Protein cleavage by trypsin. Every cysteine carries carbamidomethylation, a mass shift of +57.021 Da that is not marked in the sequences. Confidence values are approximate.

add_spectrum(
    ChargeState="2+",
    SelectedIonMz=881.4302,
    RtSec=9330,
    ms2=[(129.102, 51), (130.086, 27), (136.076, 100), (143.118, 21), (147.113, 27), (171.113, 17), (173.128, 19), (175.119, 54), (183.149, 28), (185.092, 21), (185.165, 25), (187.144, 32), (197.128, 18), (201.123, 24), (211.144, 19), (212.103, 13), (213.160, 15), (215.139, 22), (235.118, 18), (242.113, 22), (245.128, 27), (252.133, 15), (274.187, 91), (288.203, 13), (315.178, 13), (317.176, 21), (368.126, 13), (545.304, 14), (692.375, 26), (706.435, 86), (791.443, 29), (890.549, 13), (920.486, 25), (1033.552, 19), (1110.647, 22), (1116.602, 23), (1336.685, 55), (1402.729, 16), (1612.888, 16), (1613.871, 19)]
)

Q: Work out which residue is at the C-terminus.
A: The residue is arginine (R).

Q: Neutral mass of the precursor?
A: From (m/z − 1.00728) × 2 we get 1760.846 Da.

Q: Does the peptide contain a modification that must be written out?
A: Reportable modification: yes; oxidation on M3 and oxidation on M6.

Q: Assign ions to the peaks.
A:
- y1, 175.119
- y2, 274.187
- y5, 545.304
- y6, 692.375
- y7, 791.443
- y8, 920.486
- b2, 215.139
- y10-CH4SO, 1116.602
- y12-CH4SO, 1336.685
- b2-H2O, 197.128
- a2, 187.144
- int. M(ox)GY, 368.126
- imm(Y), 136.076

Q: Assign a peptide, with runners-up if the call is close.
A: TLM(ox)GYM(ox)LEVFGVDVR
Chance of being right: 0.99
Not ruled out: none found

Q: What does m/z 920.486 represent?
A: For m/z 920.486, the assignment is y8: the last 8 residues (EVFGVDVR), charge 1+.